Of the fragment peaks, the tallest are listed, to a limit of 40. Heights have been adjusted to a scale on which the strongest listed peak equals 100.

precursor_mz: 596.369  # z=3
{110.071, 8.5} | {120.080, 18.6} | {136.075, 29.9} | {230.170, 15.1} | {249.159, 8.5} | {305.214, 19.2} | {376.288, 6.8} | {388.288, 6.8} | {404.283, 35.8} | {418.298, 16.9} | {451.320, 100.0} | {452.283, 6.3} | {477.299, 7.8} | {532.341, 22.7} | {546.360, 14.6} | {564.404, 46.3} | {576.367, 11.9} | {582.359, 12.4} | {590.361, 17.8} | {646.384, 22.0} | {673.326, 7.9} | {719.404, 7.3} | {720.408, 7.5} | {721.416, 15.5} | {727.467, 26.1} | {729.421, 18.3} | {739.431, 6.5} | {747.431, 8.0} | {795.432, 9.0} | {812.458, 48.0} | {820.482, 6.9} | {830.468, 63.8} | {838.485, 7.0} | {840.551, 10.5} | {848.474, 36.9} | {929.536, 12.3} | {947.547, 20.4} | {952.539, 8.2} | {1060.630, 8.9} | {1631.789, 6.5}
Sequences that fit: {"[TMTpro]-LNNTTVLYLK[TMTpro]": "almost certain"}
Mods: a TMTpro tag on the N-terminus and a TMTpro tag on K10 | Explained intensity: 64% | Backbone bonds with an ion: 9 of 9 | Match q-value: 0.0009 | Neutral mass: 1786.085 Da | Residues whose order the peaks leave open: none
What each peak is:
{110.071, 8.5} ? | {120.080, 18.6} ? | {136.075, 29.9} Imm-Y | {230.170, 15.1} ? | {249.159, 8.5} ? | {305.214, 19.2} tag ion | {376.288, 6.8} ? | {388.288, 6.8} ? | {404.283, 35.8} ? | {418.298, 16.9} b1 | {451.320, 100.0} y1 | {452.283, 6.3} ? | {477.299, 7.8} ? | {532.341, 22.7} b2 | {546.360, 14.6} ? | {564.404, 46.3} y2 | {576.367, 11.9} ? | {582.359, 12.4} ? | {590.361, 17.8} prec-H2O+++ | {646.384, 22.0} b3 | {673.326, 7.9} ? | {719.404, 7.3} ? | {720.408, 7.5} ? | {721.416, 15.5} ? | {727.467, 26.1} y3 | {729.421, 18.3} b4-H2O | {739.431, 6.5} ? | {747.431, 8.0} b4 | {795.432, 9.0} ? | {812.458, 48.0} ? | {820.482, 6.9} a5 | {830.468, 63.8} b5-H2O | {838.485, 7.0} ? | {840.551, 10.5} y4 | {848.474, 36.9} b5 | {929.536, 12.3} b6-H2O | {947.547, 20.4} b6 | {952.539, 8.2} ? | {1060.630, 8.9} b7 | {1631.789, 6.5} ?

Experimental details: The sample was prepared from Mus musculus. Conditions of this sample: material: chondrocytes; extract: total protein (unenriched); fraction: 07. Peptides were produced with trypsin as the protease. Measured on Orbitrap Fusion Lumos.